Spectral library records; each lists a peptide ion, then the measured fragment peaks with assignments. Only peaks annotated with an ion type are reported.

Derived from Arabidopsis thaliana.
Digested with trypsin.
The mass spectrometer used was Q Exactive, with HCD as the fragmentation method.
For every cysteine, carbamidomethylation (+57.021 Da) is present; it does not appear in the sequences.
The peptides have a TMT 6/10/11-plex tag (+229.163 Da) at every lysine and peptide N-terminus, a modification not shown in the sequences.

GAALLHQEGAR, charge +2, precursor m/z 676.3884
110.072 72 "immonium H"
112.087 9 "immonium R-NH3"
158.093 18 "y1-NH3+"
175.120 65 "y1+"
230.171 86 "intact tag"
259.198 9 "a1+"
266.125 14 "HQ internal"
286.151 8 "y3-NH3+"
287.192 26 "b1+"
303.179 54 "y3+"
330.235 7 "a2+"
358.229 26 "b2+"
386.170 8 "QEGA internal"
395.168 7 "HQE internal"
396.751 15 "b6++"
397.259 9 "b6++ isotope"
401.276 11 "a3+"
429.268 39 "b3+"
432.217 8 "y4+"
460.782 25 "b7++"
514.357 12 "a4+"
542.351 88 "b4+"
543.252 11 "y5-NH3+"
553.814 19 "b9++"
560.281 9 "y5+"
627.448 9 "a5+"
655.439 100 "b5+"
667.374 16 "precursor-H2O++"
667.878 26 "precursor-NH3++"
680.313 17 "y6-NH3+"
697.343 27 "y6+"
792.501 24 "b6+"
810.430 18 "y7+"
920.554 11 "b7+"
923.500 10 "y8+"
924.492 7 "y8+ isotope"
994.542 17 "y9+"
1049.587 9 "b8+"
1065.572 14 "y10+"
1106.617 8 "b9+"
Assignment confidence: 0.90

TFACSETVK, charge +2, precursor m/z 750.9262
120.084 7 "immonium F"
133.046 6 "immonium C(cam)"
230.175 100 "intact tag"
303.230 27 "a1+"
331.225 48 "b1+"
376.283 62 "y1+"
450.302 11 "a2+"
460.288 7 "b2-H2O+"
475.351 25 "y2+"
478.299 32 "b2+"
521.338 7 "a3+"
549.340 24 "b3+"
576.405 31 "y3+"
681.373 15 "a4+"
709.374 21 "b4+"
741.919 18 "precursor-H2O++"
768.402 9 "a5+"
792.479 25 "y5+"
796.397 16 "b5+"
897.454 9 "a6+"
925.448 30 "b6+"
952.519 25 "y6+"
998.515 6 "a7+"
1023.554 25 "y7+"
1024.572 7 "y7+ isotope"
1026.498 33 "b7+"
1097.577 8 "a8+"
1107.566 15 "b8-H2O+"
1125.571 22 "b8+"
1170.627 18 "y8+"
Assignment confidence: 0.99

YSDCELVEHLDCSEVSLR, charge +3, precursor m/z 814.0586
110.073 100 "immonium H"
136.078 22 "immonium Y"
175.122 70 "y1+"
230.174 93 "intact tag"
474.307 11 "y4+"
595.300 19 "b3+"
833.424 16 "y7-NH3+"
850.422 21 "y7+"
856.394 16 "a5+"
884.387 50 "b5+"
965.458 25 "y8+"
966.467 30 "y8+ isotope"
997.470 31 "b6+"
1078.531 25 "y9+"
1079.534 29 "y9+ isotope"
1096.545 14 "b7+"
1097.555 14 "b7+ isotope"
1197.611 13 "y10-H2O+"
1225.570 13 "b8+"
Assignment confidence: 0.99

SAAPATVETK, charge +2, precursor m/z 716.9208
169.097 8 "AP internal"
230.169 100 "intact tag"
270.140 7 "PAT internal"
289.207 11 "a1+"
317.204 37 "b1+"
360.243 23 "a2+"
376.274 39 "y1+"
388.238 77 "b2+"
431.280 28 "a3+"
459.274 97 "b3+"
477.324 40 "y2+"
498.260 7 "PATVE internal"
606.359 44 "y3+"
627.367 16 "b5+"
705.433 19 "y4+"
707.921 11 "precursor-H2O++"
728.410 22 "b6+"
806.482 23 "y5+"
827.486 12 "b7+"
877.527 15 "y6+"
956.531 29 "b8+"
974.566 79 "y7+"
1045.604 14 "y8+"
1116.652 11 "y9+"
Assignment confidence: 0.99

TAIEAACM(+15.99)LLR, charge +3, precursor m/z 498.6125
112.089 3 "immonium R-NH3"
115.089 5 "AA-CO internal"
133.045 18 "immonium C(cam)"
143.084 3 "AA internal"
158.096 6 "y1-NH3+"
175.122 32 "y1+"
230.174 28 "intact tag"
232.080 3 "AC internal"
271.182 5 "y2-NH3+"
288.207 15 "y2+"
322.691 5 "y5-CH4SO++"
331.222 17 "b1+"
354.687 8 "y5++"
374.267 10 "a2+"
384.263 3 "y3-NH3+"
401.299 15 "y3+"
402.260 60 "b2+"
484.331 22 "y4-CH4SO+"
487.359 11 "a3+"
515.348 54 "b3+"
548.332 11 "y4+"
616.398 9 "a4+"
644.385 100 "b4+"
708.372 16 "y5+"
709.365 5 "y5+ isotope"
715.421 44 "b5+"
779.401 10 "y6+"
786.451 24 "b6+"
Assignment confidence: 0.99

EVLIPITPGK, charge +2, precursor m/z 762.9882
230.169 100 "intact tag"
294.180 4 "PIT-H2O internal"
312.190 5 "PIT internal"
331.217 12 "a1+"
359.210 42 "b1+"
376.274 29 "y1+"
430.285 17 "a2+"
433.296 17 "y2+"
458.279 54 "b2+"
530.347 79 "y3+"
543.370 12 "a3+"
571.363 92 "b3+"
631.392 19 "y4+"
656.456 6 "a4+"
684.444 44 "b4+"
841.530 42 "y6+"
Assignment confidence: 0.99